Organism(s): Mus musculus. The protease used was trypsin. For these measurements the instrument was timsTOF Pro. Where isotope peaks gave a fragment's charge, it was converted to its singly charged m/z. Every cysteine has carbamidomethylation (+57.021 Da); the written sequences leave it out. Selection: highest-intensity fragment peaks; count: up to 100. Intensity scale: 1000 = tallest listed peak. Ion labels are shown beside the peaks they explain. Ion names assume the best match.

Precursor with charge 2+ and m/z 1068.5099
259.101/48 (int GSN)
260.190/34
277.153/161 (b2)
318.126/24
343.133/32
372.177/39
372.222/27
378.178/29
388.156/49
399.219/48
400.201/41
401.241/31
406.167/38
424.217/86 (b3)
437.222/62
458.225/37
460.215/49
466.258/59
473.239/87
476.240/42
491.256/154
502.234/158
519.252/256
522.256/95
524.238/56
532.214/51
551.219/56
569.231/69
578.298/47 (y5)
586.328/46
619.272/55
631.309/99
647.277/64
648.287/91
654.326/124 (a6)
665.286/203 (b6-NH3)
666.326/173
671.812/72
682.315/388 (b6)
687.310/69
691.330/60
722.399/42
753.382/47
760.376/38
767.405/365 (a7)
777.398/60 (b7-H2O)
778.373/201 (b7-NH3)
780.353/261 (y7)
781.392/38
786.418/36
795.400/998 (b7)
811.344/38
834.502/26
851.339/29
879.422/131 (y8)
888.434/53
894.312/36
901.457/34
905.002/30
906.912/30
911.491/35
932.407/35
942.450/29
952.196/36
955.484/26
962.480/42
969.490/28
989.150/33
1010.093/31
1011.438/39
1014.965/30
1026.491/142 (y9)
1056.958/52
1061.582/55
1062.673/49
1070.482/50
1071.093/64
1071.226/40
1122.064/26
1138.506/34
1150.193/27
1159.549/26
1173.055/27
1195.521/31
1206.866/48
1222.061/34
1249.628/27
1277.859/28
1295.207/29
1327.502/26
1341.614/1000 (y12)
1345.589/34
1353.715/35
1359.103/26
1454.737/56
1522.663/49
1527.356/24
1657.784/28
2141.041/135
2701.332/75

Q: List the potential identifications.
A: IYFGSNIPSMFVDSSCALK
Chance of being right: 0.99